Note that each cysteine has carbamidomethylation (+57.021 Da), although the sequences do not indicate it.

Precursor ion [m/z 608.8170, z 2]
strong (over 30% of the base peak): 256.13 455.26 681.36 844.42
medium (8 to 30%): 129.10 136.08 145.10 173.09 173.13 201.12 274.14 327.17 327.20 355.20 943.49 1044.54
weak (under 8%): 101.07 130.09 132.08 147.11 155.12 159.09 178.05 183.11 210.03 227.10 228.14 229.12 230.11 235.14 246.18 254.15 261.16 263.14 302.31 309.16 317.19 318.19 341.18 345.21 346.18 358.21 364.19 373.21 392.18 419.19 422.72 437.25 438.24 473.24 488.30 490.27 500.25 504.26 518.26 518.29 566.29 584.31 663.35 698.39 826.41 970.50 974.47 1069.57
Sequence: TATVYPEPPNK
Probability correct: 99%
Modified residues: none; Error: +4.8 ppm; Share of listed intensity explained: 83%; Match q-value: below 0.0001; Protein match: Malic enzyme (ME1, B8Y898); Position in protein: 526-536; Order not fixed by the main ion series: T1-A2
Marked peaks: 129.10 = y1-H2O | 130.09 = y1-NH3 | 136.08 = Imm-Y | 145.10 = a2 | 147.11 = y1 | 173.09 = b2 | 173.13 = internal TV-CO | 183.11 = internal TV-H2O | 201.12 = internal TV | 227.10 = internal PE | 235.14 = internal VY-CO | 256.13 = b3-H2O | 261.16 = y2 | 263.14 = internal VY | 274.14 = b3 | 309.16 = internal PPN | 341.18 = y6++ | 345.21 = a4 | 346.18 = internal TVY-H2O | 355.20 = b4-H2O | 358.21 = y3 | 364.19 = internal TVY | 373.21 = b4 | 422.72 = y7++ | 437.25 = y4-H2O | 438.24 = y4-NH3 | 455.26 = y4 | 518.26 = b5-H2O | 566.29 = y5-H2O | 584.31 = y5 | 663.35 = y6-H2O | 681.36 = y6 | 826.41 = y7-H2O | 844.42 = y7 | 943.49 = y8 | 1044.54 = y9

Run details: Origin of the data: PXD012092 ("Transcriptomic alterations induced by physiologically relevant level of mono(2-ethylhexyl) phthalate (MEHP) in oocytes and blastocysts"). Taxon: Bos taurus. The proteins had been digested by trypsin. Source instrument: Q Exactive.